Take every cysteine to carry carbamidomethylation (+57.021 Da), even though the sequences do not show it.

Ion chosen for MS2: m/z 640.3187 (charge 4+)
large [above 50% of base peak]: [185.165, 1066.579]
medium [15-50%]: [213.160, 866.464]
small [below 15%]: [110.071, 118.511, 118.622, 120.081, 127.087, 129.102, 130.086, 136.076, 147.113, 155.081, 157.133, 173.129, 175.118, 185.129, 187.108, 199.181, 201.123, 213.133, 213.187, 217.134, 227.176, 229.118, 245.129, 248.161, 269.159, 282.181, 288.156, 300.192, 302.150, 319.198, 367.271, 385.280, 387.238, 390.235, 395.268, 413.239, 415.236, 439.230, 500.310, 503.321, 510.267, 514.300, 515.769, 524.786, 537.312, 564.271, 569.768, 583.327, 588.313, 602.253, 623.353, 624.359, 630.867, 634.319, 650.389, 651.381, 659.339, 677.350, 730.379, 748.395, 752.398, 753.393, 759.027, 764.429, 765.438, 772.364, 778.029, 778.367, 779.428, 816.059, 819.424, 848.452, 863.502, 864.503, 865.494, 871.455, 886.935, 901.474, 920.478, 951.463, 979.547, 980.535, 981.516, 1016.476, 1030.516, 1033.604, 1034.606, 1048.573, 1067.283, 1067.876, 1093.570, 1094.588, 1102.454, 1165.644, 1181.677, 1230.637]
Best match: ILGPFEEHEEFTVEDFHLLEK
Conf.: 90%
Alternatives: none found
PTMs: none
Elemental formula: C119H172N26O37
Intensity explained: 9%
Cleavages seen: 8 of 20
Interpreted peaks: 110.071 is Imm-H, 120.081 is Imm-F, 129.102 is y1-H2O, 130.086 is y1-NH3, 147.113 is y1, 199.181 is a2, 227.176 is b2, 515.769 is y8 2+, 759.027 is y18 3+, 778.029 is y19 3+, 778.367 is y19 3+ M+1, 886.935 is y14 2+, 901.474 is y7, 951.463 is y15 2+, 1030.516 is y8, 1230.637 is y10
Probable second peptide in the scan: LVSLSEFIAATK, charge 2, m/z 639.87; its peaks: 213.160 is b2, 248.161 is y2, 300.192 is b3, 319.198 is y3, 390.235 is y4, 500.310 is b5, 503.321 is y5, 650.389 is y6, 779.428 is y7, 866.464 is y8, 979.547 is y9, 1066.579 is y10, 1165.644 is y11

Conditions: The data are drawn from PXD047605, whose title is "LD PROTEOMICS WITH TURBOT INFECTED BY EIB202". Organism: Scophthalmus maximus. Sample conditions: material: liver lipid droplets; time: 48 hours post-injection; treatment: PBS injection (control). Protease: trypsin. The fragmentation method was HCD, and the measurements were made on Q Exactive HF.